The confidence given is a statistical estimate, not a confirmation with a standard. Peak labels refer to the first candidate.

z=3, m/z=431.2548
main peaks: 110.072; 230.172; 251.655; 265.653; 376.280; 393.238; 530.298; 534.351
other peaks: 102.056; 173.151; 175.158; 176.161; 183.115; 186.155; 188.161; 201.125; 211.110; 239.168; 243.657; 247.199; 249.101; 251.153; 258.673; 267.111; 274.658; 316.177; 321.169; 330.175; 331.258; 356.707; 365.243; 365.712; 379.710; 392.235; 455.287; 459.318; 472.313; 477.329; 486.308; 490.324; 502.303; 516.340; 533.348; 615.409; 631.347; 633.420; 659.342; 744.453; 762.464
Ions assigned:
102.056: immonium E
110.072: immonium H
230.172: whole tag
239.168: y2²⁺
249.101: int HE-H2O
258.673: y3-H2O²⁺
265.653: b2²⁺
267.111: int HE
321.169: b3-H2O²⁺
330.175: b3²⁺
365.243: a1
376.280: y1
379.710: b4²⁺
393.238: b1
459.318: y2-H2O
477.329: y2
502.303: a2
516.340: y3-H2O
530.298: b2
534.351: y3
615.409: y4-H2O
631.347: a3
633.420: y4
659.342: b3
744.453: y5-H2O
762.464: y5
Interpretation: (+229.16)-YHEVGTK(+229.16)
Assignment confidence: 99%
Other contenders: -
Monoisotopic mass: 1290.7338 Da
Precursor error: +6.8 ppm
Bonds covered: 6 of 6
Stretches of unproven order: none

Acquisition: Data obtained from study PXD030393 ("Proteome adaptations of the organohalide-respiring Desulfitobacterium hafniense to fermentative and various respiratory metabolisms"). The specimen is from Desulfitobacterium hafniense DCB-2. Experimental condition: strain: DCB-2; material: cells; extract: OFF-Gel peptide fraction; fraction: 09. Proteolytic enzyme: trypsin. Acquisition: HCD on Orbitrap Fusion Lumos.